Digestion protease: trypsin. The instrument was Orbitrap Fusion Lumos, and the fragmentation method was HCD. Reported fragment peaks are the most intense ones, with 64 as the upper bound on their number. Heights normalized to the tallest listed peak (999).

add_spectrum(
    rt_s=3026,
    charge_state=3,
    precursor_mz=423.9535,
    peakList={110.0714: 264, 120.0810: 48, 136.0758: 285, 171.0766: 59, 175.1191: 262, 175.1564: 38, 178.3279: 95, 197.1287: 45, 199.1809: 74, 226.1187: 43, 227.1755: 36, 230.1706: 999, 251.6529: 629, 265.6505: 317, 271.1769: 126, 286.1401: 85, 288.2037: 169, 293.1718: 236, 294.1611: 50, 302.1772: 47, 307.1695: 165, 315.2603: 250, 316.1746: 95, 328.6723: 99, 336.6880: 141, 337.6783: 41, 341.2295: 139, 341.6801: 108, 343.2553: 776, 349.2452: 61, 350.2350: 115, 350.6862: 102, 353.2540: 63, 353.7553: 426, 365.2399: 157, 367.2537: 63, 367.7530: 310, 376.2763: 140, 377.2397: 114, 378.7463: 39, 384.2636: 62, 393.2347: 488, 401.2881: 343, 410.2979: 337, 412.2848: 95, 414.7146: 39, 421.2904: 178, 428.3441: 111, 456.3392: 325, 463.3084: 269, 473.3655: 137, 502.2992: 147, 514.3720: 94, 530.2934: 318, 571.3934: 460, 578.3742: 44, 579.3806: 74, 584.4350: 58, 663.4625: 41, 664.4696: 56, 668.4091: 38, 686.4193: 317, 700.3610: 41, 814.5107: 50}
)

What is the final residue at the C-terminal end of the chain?
Arginine, R.

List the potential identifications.
LIK[TMT6plex]DGLIIR
Match confidence: 99%

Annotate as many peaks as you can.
[(175.1191, "y1"), (199.1809, "a2"), (227.1755, "b2"), (230.1706, "tag ion"), (271.1769, "y2-NH3"), (286.1401, "int DGL"), (288.2037, "y2"), (341.2295, "b4-H2O++"), (350.2350, "b4++"), (378.7463, "b5++"), (384.2636, "y3-NH3"), (401.2881, "y3"), (514.3720, "y4"), (571.3934, "y5"), (584.4350, "b3"), (668.4091, "y6-H2O"), (686.4193, "y6")]

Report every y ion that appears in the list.
y1, y2, y3, y4, y5 and y6.

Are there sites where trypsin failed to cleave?
No cut occurred after K3, so the count is 1.

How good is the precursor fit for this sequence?
m/z (calc) = 423.9534; error = +0.3 ppm.

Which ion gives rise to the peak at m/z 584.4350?
The annotation at m/z 584.4350 is b3, which stands for the first 3 residues (LIK), charge 1+.